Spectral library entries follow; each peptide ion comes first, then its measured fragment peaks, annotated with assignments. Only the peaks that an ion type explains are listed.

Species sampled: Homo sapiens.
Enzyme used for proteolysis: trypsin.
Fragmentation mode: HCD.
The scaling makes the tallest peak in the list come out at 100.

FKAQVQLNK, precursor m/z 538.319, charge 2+
84.045 4 imm Q-NH3
84.082 35 imm K-NH3
86.097 9 imm L/I
87.056 2 imm N
101.072 4 imm Q
101.108 3 imm K
120.081 13 imm F
129.103 100 y1-H2O
130.087 5 y1-NH3
147.113 10 y1
243.146 1 y2-H2O
244.130 3 y2-NH3
259.146 2 b2-NH3
261.157 8 y2
276.171 12 b2
299.173 3 internal-AQV
347.209 3 b3
356.194 3 internal-QVQ
356.232 1 y3-H2O
374.241 6 y3
427.231 2 internal-AQVQ
464.784 9 y8 2+
485.276 3 y4-NH3
502.301 3 y4
574.338 1 b5
601.371 5 y5
712.399 2 y6-NH3
729.428 3 y6
783.444 2 y7-NH3
800.464 27 y7
Probability correct: 99%

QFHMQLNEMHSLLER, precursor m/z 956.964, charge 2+
110.072 32 imm H
175.119 28 y1
248.139 5 a2
258.124 9 b2-H2O
269.107 12 internal-HM
304.162 6 y2
395.183 17 b3-H2O
396.167 27 b3-NH3
413.194 39 b3
417.246 10 y3
527.208 9 b4-NH3
530.331 6 y4
544.235 10 b4
617.363 16 y5
655.267 14 b5-NH3
672.292 9 b5
750.870 8 y12 2+
754.421 16 y6
768.350 6 b6-NH3
810.890 7 y13-NH3 2+
819.399 56 y13 2+
885.461 16 y7
892.932 6 y14 2+
947.959 56 prec-H2O 2+
948.455 100 prec-NH3 2+
1011.437 5 b8-NH3
1014.506 12 y8
1128.548 37 y9
1241.633 29 y10
1242.630 34 y10 iso1
1352.671 9 y11-NH3
1369.692 34 y11
1500.733 30 y12
1637.793 7 y13
Probability correct: 99%

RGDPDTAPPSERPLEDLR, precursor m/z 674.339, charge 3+
175.119 7 y1
271.175 1 y2-NH3
288.202 95 y2
312.130 1 b3-NH3
329.156 42 b3
449.756 3 y7 2+
541.235 11 b5
640.304 5 b12 2+
642.283 2 b6
646.337 6 y11-NH3 2+
654.842 2 y11 2+
668.330 2 prec-H2O 3+
668.664 7 prec-NH3 3+
690.363 2 y12 2+
713.320 7 b7
740.888 11 y13 2+
742.410 5 y6
809.899 1 b15 2+
810.399 1 b15 2+ iso1
846.928 29 y15 2+
858.892 3 b16-NH3 2+
867.406 100 b16 2+
924.435 1 y17-NH3 2+
Probability correct: 99%